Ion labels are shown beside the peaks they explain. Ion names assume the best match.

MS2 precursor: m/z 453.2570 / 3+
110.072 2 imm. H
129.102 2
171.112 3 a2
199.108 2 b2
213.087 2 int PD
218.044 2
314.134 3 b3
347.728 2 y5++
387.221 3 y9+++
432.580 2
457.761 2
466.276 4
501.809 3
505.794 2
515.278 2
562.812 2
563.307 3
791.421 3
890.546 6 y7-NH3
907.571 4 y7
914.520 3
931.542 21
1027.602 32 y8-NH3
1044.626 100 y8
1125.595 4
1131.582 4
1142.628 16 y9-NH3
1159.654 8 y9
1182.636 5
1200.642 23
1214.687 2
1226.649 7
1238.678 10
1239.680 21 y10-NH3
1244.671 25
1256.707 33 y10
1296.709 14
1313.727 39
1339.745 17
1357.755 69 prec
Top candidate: TPDHGRHRRLL - 99%
Mods: none | Chemical formula: C57H96N24O15 | Bond coverage: 5 of 10 | Protein match: Peroxiredoxin-4 (PRDX4, Q13162) | Protein positions: 11-21 | Organism: Homo sapiens | Order not shown by the fragments: G5-R6, H7-L11

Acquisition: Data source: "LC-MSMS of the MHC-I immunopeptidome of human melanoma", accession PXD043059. Sample species: Homo sapiens. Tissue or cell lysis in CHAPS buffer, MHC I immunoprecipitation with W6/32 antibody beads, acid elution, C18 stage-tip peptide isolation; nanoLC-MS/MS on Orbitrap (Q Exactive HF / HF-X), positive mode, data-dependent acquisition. Recorded for this sample: extract: MHC class I immunoprecipitated peptides. Measurement was carried out with no protease digestion.